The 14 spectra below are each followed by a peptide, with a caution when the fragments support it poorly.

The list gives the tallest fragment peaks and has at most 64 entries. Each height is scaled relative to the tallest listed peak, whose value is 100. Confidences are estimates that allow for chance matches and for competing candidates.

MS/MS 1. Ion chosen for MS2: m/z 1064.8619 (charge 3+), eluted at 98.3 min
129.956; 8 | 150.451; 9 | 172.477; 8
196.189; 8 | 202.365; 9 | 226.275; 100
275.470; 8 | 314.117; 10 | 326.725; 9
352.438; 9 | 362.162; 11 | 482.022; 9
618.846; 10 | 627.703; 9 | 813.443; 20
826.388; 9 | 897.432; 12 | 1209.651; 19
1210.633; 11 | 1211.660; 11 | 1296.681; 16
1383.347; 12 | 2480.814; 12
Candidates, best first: no reliable match

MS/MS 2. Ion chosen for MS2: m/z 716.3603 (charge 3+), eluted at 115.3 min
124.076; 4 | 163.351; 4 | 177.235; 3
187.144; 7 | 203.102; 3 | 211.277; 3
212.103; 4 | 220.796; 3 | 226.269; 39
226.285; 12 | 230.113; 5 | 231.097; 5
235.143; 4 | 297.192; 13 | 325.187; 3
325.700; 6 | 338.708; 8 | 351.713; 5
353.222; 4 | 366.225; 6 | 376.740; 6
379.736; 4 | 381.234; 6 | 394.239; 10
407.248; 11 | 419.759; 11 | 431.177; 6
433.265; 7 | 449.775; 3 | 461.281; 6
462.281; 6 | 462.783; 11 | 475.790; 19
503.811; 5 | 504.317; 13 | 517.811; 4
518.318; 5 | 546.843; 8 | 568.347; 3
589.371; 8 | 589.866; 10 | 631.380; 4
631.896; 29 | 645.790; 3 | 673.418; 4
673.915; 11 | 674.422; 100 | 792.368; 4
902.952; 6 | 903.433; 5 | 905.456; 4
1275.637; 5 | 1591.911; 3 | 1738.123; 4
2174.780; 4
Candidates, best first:
  AGTITEAEVQELIDHFVM[Oxidation]K	90%
Peak identities:
y_15++	902.952
y_10	1275.637
b_3	230.113
b_3-H2O	212.103
y_6	792.368
y_7	905.456
b_4-H2O	325.187

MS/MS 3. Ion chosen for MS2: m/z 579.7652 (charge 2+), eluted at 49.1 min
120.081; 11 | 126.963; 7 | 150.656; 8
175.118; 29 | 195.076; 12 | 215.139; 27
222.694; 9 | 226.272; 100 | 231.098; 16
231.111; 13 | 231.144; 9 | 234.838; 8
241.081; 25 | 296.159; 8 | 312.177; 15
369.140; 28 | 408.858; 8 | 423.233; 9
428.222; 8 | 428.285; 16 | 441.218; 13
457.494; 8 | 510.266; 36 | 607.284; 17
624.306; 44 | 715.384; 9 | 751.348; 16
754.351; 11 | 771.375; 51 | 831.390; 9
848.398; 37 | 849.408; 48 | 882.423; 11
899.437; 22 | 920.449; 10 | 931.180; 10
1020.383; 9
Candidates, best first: no peptide assigned

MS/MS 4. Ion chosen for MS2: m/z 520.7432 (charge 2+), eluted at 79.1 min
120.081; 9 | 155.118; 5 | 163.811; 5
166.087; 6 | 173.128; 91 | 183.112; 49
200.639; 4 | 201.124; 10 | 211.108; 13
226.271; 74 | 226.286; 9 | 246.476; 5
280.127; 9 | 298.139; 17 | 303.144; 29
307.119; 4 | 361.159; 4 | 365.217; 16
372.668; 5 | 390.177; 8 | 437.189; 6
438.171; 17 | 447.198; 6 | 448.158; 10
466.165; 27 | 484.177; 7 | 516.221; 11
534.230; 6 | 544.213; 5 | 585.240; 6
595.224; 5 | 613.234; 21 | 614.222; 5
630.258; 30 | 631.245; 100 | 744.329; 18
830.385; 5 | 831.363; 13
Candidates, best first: not identified

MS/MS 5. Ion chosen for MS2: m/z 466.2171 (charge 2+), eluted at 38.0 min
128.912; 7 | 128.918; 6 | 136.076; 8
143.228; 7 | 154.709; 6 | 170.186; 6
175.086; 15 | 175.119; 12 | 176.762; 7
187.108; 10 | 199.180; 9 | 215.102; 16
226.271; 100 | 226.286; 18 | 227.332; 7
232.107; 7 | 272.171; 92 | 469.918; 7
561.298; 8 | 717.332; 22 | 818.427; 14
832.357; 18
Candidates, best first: not identified

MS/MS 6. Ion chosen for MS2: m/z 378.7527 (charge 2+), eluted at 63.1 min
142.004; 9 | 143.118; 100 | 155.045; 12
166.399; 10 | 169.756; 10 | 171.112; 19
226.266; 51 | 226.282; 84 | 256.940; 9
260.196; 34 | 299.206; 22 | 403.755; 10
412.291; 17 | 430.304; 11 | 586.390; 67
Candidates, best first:
  GLGVGILK	65%
Peak identities:
a_2	143.118
y_6	586.390
y_2	260.196
b_2	171.112
y_4-H2O	412.291
y_4	430.304

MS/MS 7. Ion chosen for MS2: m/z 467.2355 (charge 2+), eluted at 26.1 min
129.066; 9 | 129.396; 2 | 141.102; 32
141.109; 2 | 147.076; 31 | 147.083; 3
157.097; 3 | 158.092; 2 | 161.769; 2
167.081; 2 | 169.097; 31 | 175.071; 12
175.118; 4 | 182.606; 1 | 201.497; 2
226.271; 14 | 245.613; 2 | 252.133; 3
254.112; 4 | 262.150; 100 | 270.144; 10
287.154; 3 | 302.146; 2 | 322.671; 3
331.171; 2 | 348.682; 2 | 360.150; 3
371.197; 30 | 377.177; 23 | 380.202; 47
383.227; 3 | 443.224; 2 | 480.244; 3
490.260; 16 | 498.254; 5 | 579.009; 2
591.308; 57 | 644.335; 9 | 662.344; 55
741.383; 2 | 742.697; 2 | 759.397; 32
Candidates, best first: no peptide assigned

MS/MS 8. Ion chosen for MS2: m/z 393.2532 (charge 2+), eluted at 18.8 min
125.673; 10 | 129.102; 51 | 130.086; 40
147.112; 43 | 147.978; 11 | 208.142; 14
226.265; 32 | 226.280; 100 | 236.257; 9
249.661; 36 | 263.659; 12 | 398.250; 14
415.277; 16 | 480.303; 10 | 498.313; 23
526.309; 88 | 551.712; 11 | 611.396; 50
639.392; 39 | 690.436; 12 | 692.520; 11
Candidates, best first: no confident match

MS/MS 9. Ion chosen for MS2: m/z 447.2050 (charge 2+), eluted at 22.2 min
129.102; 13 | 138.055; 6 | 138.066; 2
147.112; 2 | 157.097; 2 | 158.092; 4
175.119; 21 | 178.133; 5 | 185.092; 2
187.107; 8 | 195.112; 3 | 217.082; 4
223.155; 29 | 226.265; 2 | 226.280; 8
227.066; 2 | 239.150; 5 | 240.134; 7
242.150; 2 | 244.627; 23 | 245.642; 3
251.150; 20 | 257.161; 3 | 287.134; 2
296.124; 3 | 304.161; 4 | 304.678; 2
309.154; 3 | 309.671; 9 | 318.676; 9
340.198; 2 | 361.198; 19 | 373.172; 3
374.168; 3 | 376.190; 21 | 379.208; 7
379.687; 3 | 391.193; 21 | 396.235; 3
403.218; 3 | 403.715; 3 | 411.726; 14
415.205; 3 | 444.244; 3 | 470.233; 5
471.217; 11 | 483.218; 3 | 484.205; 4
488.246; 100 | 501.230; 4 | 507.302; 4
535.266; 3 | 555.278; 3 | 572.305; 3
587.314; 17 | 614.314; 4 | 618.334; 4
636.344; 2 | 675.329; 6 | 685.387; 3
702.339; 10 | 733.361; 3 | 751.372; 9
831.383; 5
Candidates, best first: no confident match

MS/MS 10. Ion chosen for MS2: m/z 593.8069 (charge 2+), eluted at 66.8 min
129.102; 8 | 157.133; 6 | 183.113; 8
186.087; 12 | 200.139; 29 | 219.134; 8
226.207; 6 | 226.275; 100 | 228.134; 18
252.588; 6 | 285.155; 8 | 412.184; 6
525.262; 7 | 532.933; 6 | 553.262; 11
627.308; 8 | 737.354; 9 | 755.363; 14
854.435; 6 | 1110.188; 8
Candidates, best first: no reliable match

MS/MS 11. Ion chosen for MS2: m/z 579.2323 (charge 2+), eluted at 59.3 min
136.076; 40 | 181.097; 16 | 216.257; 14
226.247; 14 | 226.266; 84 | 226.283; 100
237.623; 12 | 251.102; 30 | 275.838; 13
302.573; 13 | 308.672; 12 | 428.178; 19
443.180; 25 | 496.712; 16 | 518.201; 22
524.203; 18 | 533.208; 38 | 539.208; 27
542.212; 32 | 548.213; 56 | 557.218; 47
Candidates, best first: unidentified

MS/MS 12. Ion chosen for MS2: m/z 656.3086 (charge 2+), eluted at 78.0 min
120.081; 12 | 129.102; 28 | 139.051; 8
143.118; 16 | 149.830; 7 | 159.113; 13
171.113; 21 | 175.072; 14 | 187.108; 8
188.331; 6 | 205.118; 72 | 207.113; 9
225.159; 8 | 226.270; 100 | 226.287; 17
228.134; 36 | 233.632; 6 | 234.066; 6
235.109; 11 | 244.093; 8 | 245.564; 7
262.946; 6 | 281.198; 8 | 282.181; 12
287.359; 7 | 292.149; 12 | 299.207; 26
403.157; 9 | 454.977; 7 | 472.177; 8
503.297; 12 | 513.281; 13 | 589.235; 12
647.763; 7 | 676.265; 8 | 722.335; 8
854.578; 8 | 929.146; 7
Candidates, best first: unassigned

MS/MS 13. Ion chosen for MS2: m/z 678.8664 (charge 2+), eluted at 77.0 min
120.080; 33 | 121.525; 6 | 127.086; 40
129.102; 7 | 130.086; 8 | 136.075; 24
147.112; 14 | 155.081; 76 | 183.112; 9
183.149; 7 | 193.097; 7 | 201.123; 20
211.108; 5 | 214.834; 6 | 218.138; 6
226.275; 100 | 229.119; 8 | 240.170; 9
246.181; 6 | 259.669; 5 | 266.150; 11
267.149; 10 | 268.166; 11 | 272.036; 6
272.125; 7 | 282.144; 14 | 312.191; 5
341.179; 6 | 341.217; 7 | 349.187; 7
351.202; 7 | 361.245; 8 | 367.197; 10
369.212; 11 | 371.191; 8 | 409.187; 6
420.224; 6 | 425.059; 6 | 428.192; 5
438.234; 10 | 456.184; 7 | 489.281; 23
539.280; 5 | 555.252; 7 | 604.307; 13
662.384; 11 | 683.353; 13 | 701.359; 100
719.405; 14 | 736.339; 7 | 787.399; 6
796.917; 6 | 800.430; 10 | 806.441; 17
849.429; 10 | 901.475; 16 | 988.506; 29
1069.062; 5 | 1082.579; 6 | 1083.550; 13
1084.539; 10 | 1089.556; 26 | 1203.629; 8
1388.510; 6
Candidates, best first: unknown

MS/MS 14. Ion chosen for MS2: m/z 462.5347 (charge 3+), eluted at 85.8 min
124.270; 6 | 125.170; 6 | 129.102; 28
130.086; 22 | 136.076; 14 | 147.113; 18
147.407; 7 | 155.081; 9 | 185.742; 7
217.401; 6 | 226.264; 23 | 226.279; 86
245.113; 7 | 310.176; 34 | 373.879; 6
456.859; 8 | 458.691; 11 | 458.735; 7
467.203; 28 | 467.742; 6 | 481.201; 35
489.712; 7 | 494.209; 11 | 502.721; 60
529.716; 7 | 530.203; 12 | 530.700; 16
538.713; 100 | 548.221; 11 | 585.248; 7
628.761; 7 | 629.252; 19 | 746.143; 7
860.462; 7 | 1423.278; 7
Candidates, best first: no peptide assigned

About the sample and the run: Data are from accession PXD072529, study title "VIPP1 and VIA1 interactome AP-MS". Species listed for the study: Synechocystis sp. PCC 6803 and Chlamydomonas reinhardtii. The study identifies interaction partners of the chloroplast protein VIA1 and the thylakoid remodelling factor VIPP1, using FLAG and anti-VIPP1 co-immunoprecipitation with mass spectrometry in Chlamydomonas reinhardtii under standard and high light, in wild type and via1 backgrounds, with bead-only or untagged controls. A FLAG IP of a tagged VIA1 ortholog in Synechocystis sp. PCC 6803 tests conservation. Conditions of this sample: extract: co-immunoprecipitation eluate, in-gel trypsin digest. Proteins were cut into peptides with trypsin. Which fragmentation method? HCD.